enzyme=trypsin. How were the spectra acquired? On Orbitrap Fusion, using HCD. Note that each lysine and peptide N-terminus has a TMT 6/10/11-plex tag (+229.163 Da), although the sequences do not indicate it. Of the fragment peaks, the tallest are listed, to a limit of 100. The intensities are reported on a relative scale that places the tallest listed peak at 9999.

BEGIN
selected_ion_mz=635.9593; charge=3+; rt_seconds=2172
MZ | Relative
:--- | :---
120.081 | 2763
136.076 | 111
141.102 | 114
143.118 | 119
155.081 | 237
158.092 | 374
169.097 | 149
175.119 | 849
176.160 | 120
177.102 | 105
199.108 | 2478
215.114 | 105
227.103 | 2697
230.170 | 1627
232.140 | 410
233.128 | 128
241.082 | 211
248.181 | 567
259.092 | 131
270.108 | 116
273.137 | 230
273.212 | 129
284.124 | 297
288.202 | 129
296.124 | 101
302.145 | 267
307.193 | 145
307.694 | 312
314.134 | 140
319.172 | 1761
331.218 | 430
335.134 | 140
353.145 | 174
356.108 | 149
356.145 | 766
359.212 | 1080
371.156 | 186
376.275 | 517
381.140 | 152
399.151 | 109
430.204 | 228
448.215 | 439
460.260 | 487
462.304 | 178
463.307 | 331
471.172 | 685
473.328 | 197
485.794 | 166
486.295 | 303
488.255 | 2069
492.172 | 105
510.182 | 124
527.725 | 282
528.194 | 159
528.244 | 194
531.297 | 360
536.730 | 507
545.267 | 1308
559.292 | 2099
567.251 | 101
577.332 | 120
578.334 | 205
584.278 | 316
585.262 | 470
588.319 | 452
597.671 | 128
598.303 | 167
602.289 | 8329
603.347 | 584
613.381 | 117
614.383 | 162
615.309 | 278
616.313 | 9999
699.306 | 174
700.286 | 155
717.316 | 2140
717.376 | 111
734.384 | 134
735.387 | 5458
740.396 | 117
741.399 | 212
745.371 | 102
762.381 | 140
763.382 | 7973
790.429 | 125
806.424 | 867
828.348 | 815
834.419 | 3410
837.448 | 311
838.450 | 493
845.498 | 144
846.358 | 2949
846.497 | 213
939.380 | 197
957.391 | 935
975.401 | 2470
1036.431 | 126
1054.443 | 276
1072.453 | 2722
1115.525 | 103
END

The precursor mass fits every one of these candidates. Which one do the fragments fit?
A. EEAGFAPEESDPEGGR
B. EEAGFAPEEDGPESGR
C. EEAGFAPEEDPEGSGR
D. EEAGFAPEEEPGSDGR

B - EEAGFAPEEDGPESGR.

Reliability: 0.99
Ions assigned: 120.081 [immonium F] | 141.102 [internal AP-CO] | 155.081 [internal GP] | 158.092 [y1-NH3] | 169.097 [internal AP] | 175.119 [y1] | 199.108 [internal PE-CO] | 215.114 [y2-NH3] | 227.103 [internal PE] | 230.170 [tag ion] | 232.140 [y2] | 241.082 [internal EE-H2O] | 259.092 [internal EE] | 270.108 [internal DGP] | 273.137 [y5++] | 284.124 [internal GPE] | 296.124 [internal PES-H2O] | 302.145 [y3-NH3] | 314.134 [internal PES] | 319.172 [y3] | 331.218 [a1] | 356.145 [internal PEE] | 359.212 [b1] | 371.156 [internal GPES] | 399.151 [internal EDGP] | 430.204 [y4-H2O] | 448.215 [y4] | 460.260 [a2] | 471.172 [internal PEED] | 488.255 [b2] | 527.725 [y10-H2O++] | 528.194 [internal PEEDG] | 528.244 [y5-NH3] | 531.297 [a3] | 536.730 [y10++] | 545.267 [y5] | 559.292 [b3] | 584.278 [y6-H2O] | 585.262 [y6-NH3] | 588.319 [a4] | 598.303 [b4-H2O] | 602.289 [y6] | 616.313 [b4] | 699.306 [y7-H2O] | 700.286 [y7-NH3] | 717.316 [y7] | 735.387 [a5] | 745.371 [b5-H2O] | 763.382 [b5] | 806.424 [a6] | 828.348 [y8-H2O] | 834.419 [b6] | 846.358 [y8] | 957.391 [y9-H2O] | 975.401 [y9] | 1054.443 [y10-H2O] | 1072.453 [y10]